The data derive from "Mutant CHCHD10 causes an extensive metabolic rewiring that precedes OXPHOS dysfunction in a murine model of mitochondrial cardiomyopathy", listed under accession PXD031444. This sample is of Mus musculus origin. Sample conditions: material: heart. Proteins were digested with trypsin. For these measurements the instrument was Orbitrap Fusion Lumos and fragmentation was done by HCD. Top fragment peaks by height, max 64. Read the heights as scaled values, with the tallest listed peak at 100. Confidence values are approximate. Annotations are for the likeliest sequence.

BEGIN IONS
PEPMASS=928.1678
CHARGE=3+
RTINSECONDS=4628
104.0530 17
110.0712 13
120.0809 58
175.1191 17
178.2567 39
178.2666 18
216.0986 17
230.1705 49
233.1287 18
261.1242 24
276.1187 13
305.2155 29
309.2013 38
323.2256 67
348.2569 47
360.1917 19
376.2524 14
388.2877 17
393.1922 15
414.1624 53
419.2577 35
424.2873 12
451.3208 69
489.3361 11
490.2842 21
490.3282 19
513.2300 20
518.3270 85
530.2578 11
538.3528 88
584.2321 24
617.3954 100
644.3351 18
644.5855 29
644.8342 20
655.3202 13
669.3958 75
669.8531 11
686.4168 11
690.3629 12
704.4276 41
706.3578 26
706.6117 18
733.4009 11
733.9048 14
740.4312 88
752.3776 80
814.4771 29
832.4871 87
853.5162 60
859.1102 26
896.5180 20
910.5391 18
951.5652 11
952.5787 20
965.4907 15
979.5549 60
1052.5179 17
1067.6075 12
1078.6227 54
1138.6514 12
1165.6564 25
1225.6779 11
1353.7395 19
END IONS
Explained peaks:
- b3, 617.40
- y4, 740.43
- y2, 538.35
- b5, 832.49
- b2, 518.33
- y3, 669.40
- y1, 451.32
- b6, 979.55
- y5, 853.52
- immonium F, 120.08
- b7, 1078.62
- b4, 704.43
- b1, 419.26
- intact tag, 305.22
- b5-H2O, 814.48
- b8, 1165.66
- y6, 952.58
- a2, 490.33
- immonium M, 104.05
- internal-SQ, 216.10
- y7, 1067.61
- y8, 1138.65
- a6, 951.57
- b4-H2O, 686.42
- y9, 1225.68
Possible identities: {"[+304.2071]-NVVSQFVSSM[+15.9949]SASADVLAMSK[+304.2071]": 0.90}
Mods: a TMTpro tag on the N-terminus, oxidation on M10 and a TMTpro tag on K21 | Formula: C107[13C]14H202N26[15N]4O39S2 | Calculated monoisotopic mass: 2781.4538 Da | Share of listed intensity explained: 55% | Bonds covered: 17 of 20 | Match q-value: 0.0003 | Source protein: Cytochrome b-c1 complex subunit Rieske, mitochondrial (Uqcrfs1, Q9CR68) | Residues: 131-151 | Protein's organism: Mus musculus | Measured neutral mass: 2781.482 Da | Order taken from the database: S9-A12